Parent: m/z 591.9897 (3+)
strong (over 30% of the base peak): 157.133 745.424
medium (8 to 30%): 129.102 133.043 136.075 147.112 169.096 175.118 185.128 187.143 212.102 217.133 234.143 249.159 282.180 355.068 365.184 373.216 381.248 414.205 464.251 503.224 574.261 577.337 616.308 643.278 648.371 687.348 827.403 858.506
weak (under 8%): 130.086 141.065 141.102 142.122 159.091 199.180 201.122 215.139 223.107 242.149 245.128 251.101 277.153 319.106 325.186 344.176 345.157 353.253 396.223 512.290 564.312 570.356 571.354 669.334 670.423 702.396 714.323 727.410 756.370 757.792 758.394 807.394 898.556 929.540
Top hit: AIC(+57.02)SALAASALPALVMSK
Match probability: 0.99
Other possibilities: none in contention
Mods: carbamidomethylation on C3
Calculated mass: 1772.9529 Da
Explained intensity: 60%
Backbone bonds with an ion: 14 of 17
From protein: Large ribosomal subunit protein uL4 (RPL4, P36578)
Protein positions: 123-140
Observed mass: 1772.947 Da
Order not fixed by the main ion series: A1-I2, S4-A5, A8-S9
Marked peaks: y1-H2O at 129.102, y1-NH3 at 130.086, imm. C(cam) at 133.043, internal PA-CO at 141.102, y1 at 147.112, a2 at 157.133, internal PA at 169.096, b2 at 185.128, y2 at 234.143, internal ALP at 282.180, internal C(+57.02)SA at 319.106, b3 at 345.157, y3 at 365.184, y7^2+ at 373.216, internal PALV at 381.248, y4 at 464.251, b5 at 503.224, internal PALVM at 512.290, y5 at 577.337, b6 at 616.308, y6 at 648.371, b7-H2O at 669.334, b7 at 687.348, y7-H2O at 727.410, y7 at 745.424, b9-H2O at 827.403, y8 at 858.506, y9 at 929.540

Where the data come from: Species sampled: Homo sapiens. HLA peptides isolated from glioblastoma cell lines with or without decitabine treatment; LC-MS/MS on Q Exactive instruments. Sample details: material: glioblastoma cell line cells. MS/MS fragmentation: HCD.